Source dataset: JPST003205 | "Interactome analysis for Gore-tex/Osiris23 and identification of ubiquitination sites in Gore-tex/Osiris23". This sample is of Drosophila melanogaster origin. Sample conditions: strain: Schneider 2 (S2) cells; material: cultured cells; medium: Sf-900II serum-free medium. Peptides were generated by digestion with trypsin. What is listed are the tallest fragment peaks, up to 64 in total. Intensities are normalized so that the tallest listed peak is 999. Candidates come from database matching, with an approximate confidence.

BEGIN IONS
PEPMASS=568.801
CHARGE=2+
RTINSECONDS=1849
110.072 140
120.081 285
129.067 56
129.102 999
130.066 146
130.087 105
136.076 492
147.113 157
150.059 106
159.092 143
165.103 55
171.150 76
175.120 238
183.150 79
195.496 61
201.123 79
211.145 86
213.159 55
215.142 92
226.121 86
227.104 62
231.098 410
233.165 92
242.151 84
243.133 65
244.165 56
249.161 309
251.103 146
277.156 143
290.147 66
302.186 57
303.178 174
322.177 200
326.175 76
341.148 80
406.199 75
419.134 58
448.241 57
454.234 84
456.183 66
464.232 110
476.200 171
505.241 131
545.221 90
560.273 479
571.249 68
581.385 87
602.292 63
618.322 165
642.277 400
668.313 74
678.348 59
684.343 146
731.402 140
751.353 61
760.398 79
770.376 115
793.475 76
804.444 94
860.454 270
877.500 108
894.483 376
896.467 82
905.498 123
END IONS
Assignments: Imm-Y = 136.076, y1 = 175.120, a2 = 249.161, b2 = 277.156, y2 = 303.178, b3 = 406.199, y4 = 505.241, y5 = 618.322, y6 = 731.402, y7 = 860.454
Suggested sequence: LYELISDQR (confidence 99%)
Mods: none
Molecular formula: C50H81N13O17
Share of listed intensity explained: 23%
Cleavages seen: 6 of 8
Source protein: Phosphoinositide 3-kinase (Pi3K68D, Q9VTN5)
Protein positions: 508-516
Species: Drosophila melanogaster
Residues whose order the peaks leave open: L1-Y2, S6-D7